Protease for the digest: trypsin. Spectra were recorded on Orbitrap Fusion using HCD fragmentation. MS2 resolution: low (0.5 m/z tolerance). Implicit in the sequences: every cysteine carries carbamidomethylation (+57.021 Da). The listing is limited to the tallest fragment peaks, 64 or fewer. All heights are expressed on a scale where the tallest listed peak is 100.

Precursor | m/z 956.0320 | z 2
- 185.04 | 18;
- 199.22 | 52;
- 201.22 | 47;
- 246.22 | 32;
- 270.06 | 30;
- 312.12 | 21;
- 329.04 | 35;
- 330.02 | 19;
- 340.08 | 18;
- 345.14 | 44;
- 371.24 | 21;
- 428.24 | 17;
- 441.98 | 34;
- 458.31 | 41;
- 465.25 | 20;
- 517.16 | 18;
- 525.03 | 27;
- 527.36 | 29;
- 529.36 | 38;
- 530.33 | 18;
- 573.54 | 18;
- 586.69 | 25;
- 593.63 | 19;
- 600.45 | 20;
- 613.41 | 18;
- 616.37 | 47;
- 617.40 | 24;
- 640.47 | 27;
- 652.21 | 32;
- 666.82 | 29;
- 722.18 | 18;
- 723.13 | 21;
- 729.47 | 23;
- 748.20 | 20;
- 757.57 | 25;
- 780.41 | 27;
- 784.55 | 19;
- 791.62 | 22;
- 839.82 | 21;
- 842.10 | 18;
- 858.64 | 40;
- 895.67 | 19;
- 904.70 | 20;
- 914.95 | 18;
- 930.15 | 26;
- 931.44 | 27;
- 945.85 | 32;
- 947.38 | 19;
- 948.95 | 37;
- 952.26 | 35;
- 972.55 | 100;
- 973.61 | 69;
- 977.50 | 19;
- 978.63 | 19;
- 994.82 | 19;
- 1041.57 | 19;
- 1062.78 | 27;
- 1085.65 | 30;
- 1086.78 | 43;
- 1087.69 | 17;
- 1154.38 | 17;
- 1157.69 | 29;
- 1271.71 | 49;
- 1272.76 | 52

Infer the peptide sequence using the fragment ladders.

Precursor: m/z 956.0320; charge: 2+; neutral mass: 1910.049 Da.

y series, read from the C-terminus, starting from water plus a proton (19.018):
y2 246.22: +227.20 = a gap that fits A + R, or K/Q + V, or L/I + N (order open)
y3 345.14: +98.92 = V
y4 458.31: +113.17 = L/I
y5 529.36: +71.05 = A
y6 616.37: +87.01 = S
y7 729.47: +113.10 = L/I
y8 858.64: +129.17 = E
y9 972.55: +113.91 = N
y10 1085.65: +113.10 = L/I
y? 1271.71: +186.06 = a gap that fits W, or A + D, or E + G, or S + V (order open)
What is left from the last y ion to MH+: 639.35 = residues left unassigned

b ladder from the N-terminus, baseline proton = 1.007:
b2 199.22: +198.21 = a gap that fits P + T, or V + V (order open)
b3 270.06: +70.84 = A
b5 527.36: +257.30 = a gap that fits A + W, or C(+57.02) + P, or E + K/Q, or R + T (order open)
b6 640.47: +113.11 = L/I

Partial sequence: (198.21 Da)A(257.30 Da)L(186.06 Da)LNELSALV(227.20 Da). Mass does not tell L from I, so L stands for either.

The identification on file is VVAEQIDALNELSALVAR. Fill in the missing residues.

198.21 Da is VV, whose residues add up to 198.137.
257.30 Da is EQ, whose residues add up to 257.101.
186.06 Da is DA, whose residues add up to 186.064.
227.20 Da is AR, whose residues add up to 227.138.
Whole peptide: calculated 1910.047 Da, measured 1910.049.

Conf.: 99%
Ions assigned: 972.55 is y9; 973.61 is y9 M+1; 199.22 is b2; 1271.71 is y12; 616.37 is y6; 345.14 is y3; 458.31 is y4; 858.64 is y8; 529.36 is y5; 246.22 is y2; 1085.65 is y10; 270.06 is b3; 527.36 is b5; 640.47 is b6; 617.40 is y6 M+1; 729.47 is y7; 371.24 is a4; 530.33 is y5 M+1